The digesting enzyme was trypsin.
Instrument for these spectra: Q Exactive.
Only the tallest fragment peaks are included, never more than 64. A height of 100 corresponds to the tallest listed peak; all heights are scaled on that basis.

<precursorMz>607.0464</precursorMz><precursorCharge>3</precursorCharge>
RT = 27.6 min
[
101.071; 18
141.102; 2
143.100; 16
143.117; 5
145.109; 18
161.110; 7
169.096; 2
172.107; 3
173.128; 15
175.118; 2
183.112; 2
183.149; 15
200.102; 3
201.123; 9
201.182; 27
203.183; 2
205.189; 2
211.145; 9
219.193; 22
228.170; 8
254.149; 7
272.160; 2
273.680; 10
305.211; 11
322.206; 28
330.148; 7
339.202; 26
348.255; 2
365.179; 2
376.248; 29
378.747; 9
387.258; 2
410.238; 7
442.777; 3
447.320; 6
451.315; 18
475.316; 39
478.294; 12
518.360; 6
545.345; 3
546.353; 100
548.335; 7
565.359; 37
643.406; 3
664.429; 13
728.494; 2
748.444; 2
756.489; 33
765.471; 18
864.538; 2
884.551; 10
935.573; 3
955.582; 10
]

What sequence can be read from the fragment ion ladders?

Precursor record: m/z 607.0464 | charge 3+ | neutral mass 1818.117 Da.

The y ladder begins at 19.018 (water plus a proton) and is read from the C-terminus:
y1 451.315: +432.297 = K(+304.21)
y2 565.359: +114.044 = N
y3 664.429: +99.070 = V
y4 765.471: +101.042 = T
y5 864.538: +99.067 = V
y6 935.573: +71.035 = A
From the last y ion up to MH+: 883.55 = a gap that could be K(+304.21) + M(+15.99), after taking off the terminal +304.21

For the b series, read from the N-terminus and start from a proton (1.007):
b1 376.248: +375.241 = A with the terminal +304.21
b2 475.316: +99.068 = V
b3 546.353: +71.037 = A
b4 643.406: +97.053 = P
b5 756.489: +113.083 = L/I
b6 884.551: +128.062 = Q
b7 955.582: +71.031 = A

Assigned peptide [iTRAQ8plex]-AVAPIQAVTVNK[iTRAQ8plex], theoretical mass 1818.119 Da. The steps do not tell L from I, so the letters chosen there are not shown by the ladders.

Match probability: 99%
What each peak is:
451.315 → y1
565.359 → y2
664.429 → y3
765.471 → y4
864.538 → y5
935.573 → y6
376.248 → b1
475.316 → b2
546.353 → b3
643.406 → b4
756.489 → b5
884.551 → b6
955.582 → b7
548.335 → y2-17
748.444 → y4-17
348.255 → a1
447.320 → a2
518.360 → a3
728.494 → a5
141.102 → internal-AP-28
169.096 → internal-AP
172.107 → internal-QA-28
173.128 → internal-VT-28
183.112 → internal-VT-18
183.149 → internal-PI-28
200.102 → internal-QA
201.123 → internal-VT
211.145 → internal-PI
254.149 → internal-AVT-18
272.160 → internal-AVT
339.202 → internal-PIQ
410.238 → internal-APIQ
101.071 → imm. Q
305.211 → whole tag